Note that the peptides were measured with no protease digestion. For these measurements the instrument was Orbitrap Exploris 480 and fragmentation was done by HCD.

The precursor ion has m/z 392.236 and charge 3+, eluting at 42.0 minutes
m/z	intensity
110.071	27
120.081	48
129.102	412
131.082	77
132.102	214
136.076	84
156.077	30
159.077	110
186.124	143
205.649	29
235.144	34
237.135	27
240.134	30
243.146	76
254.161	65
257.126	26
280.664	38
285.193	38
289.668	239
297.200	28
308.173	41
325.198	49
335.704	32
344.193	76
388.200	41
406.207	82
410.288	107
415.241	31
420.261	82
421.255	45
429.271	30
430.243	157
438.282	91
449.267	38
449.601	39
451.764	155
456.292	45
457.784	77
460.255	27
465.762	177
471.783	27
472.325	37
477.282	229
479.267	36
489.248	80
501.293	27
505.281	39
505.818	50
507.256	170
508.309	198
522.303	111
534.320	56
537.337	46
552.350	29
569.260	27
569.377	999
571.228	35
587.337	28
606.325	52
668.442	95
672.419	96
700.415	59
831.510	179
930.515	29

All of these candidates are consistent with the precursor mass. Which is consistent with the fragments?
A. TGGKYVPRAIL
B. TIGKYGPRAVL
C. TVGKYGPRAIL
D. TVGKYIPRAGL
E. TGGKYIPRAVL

A (TGGKYVPRAIL).

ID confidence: 0.99
Fragment matches: 131.082 a2, 132.102 y1, 136.076 Imm-Y, 159.077 b2, 186.124 internal GK, 243.146 internal GGK, 254.161 internal PR, 285.193 y5^2, 325.198 internal PRA, 344.193 b4, 406.207 internal GGKY, 430.243 b8^2, 438.282 internal PRAI, 465.762 b9^2, 472.325 y4, 489.248 b5-18, 507.256 b5, 522.303 b10^2, 552.350 y5-17, 569.377 y5, 606.325 b6, 668.442 y6, 831.510 y7, 930.515 b9